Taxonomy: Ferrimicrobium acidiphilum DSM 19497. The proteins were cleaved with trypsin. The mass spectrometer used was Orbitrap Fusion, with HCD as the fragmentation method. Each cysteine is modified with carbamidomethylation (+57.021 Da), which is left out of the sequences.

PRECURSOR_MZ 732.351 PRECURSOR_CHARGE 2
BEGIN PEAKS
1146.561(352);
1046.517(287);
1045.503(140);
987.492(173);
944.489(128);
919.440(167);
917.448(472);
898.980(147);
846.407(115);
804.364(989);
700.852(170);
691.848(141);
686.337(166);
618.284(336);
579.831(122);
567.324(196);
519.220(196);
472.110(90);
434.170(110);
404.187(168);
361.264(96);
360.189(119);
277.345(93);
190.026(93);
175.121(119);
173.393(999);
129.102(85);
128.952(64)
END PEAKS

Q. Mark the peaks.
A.
| m/z | ion |
|---|---|
| 175.121 | y1 +R |
| 404.187 | y3 +ND |
| 519.220 | y4 +D |
| 618.284 | y5 +V |
| 804.364 | y6 +W |
| 917.448 | y7 +I |
| 1045.503 | y8 +Q |
| 1146.561 | y9 +T |
| 846.407 | b7 |
| 434.170 | int(GM(ox)TQ) |

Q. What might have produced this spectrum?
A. IGM(ox)TQIWVDNDR
Confidence: almost certain